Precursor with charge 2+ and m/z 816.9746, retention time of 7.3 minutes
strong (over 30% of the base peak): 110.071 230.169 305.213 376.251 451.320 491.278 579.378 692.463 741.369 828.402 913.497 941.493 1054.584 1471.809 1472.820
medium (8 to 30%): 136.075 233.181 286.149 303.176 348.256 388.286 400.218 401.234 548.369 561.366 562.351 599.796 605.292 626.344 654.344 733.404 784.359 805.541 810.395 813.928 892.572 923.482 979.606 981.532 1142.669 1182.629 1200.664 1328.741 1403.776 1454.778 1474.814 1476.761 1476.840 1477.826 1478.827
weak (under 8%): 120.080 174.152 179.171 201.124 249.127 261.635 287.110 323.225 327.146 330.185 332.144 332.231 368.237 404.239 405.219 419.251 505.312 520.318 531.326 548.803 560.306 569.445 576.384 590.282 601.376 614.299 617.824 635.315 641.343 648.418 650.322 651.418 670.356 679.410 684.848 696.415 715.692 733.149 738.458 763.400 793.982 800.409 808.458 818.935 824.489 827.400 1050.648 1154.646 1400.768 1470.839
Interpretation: [TMTpro]-ADYSSILQK[TMTpro]
Match confidence: 0.99
PTMs: a TMTpro tag on the N-terminus and a TMTpro tag on K9
Chemical formula: C61[13C]14H123N13[15N]4O22
Mass error: -2.0 ppm
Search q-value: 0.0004
Source protein: Formin-binding protein 1 (FNBP1, Q96RU3)
Position in protein: 188-196
Organism: Homo sapiens
Order taken from the database: none
Fragment annotation:
451.320  y1
579.378  y2
692.463  y3
805.541  y4
892.572  y5
979.606  y6
1142.669  y7
376.251  b1
491.278  b2
654.344  b3
741.369  b4
828.402  b5
941.493  b6
1054.584  b7
1182.629  b8
561.366  y2-H2O
562.351  y2-NH3
810.395  b5-H2O
923.482  b6-H2O
348.256  a1
626.344  a3
800.409  a5
913.497  a6
808.458  p-NH3++
201.124  SI internal
136.075  imm Y
305.213  whole tag

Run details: Biological source: Homo sapiens. Protein digestion was performed with trypsin. Measured on Orbitrap Astral (HCD).